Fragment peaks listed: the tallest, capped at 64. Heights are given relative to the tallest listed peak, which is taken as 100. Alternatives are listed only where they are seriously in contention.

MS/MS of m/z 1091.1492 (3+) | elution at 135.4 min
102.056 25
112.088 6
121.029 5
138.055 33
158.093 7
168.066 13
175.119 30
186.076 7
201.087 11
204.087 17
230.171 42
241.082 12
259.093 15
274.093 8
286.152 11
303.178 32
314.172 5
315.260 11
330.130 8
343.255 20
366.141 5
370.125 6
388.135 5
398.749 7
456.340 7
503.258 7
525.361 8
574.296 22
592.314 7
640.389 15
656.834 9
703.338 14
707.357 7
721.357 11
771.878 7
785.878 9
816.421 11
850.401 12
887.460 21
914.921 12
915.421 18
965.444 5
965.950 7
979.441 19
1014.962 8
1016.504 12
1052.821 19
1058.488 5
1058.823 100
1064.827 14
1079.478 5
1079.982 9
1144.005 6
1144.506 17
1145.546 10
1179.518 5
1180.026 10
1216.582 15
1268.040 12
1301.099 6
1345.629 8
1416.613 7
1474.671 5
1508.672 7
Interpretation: (+229.16)-ILS(+79.97)DREEEEEEEEEAEEALEAAEQR
Probability: 99%
Other candidates: -
PTMs: a TMT 6/10/11-plex tag on the N-terminus and phosphorylation on S3
Theoretical neutral mass: 3270.4140 Da
Precursor mass error: +3.6 ppm
Matched intensity: 65%
Bonds covered: 14 of 24
Organism: Mus musculus
Order not fixed by the main ion series: S3-E12, A22-E23
What each peak is: 175.119 = y1, 303.178 = y2, 503.258 = y4, 574.296 = y5, 703.338 = y6, 816.421 = y7, 887.460 = y8, 1016.504 = y9, 1145.546 = y10, 1216.582 = y11, 1345.629 = y12, 1474.671 = y13, 343.255 = b1, 456.340 = b2, 158.093 = y1-17, 286.152 = y2-17, 525.361 = b3-98, 640.389 = b4-98, 398.749 = b5-98^2+, 592.314 = b8-98^2+, 656.834 = b9-98^2+, 721.357 = b10-98^2+, 785.878 = b11-98^2+, 850.401 = b12-98^2+, 914.921 = b13-98^2+, 979.441 = b14-98^2+, 1014.962 = b15-98^2+, 1079.478 = b16-98^2+, 1144.005 = b17-98^2+, 1179.518 = b18-98^2+, 315.260 = a1, 1058.488 = precursor-98^3+, 201.087 = EA internal, 241.082 = EE-18 internal, 259.093 = EE internal, 314.172 = EAL internal, 330.130 = EEA internal, 370.125 = EEE-18 internal, 388.135 = EEE internal, 102.056 = immonium E, 112.088 = immonium R-17, 230.171 = intact tag, 915.421 = b13-98^2+ isotope, 1079.982 = b16-98^2+ isotope, 1180.026 = b18-98^2+ isotope

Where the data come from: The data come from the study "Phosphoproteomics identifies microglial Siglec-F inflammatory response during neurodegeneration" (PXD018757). The specimen is from Mus musculus. Experimental condition: method: TMT labelled, phosphopeptide enrichment, LC-MS/MS. The protease used was trypsin. The peptide ions were fragmented by HCD.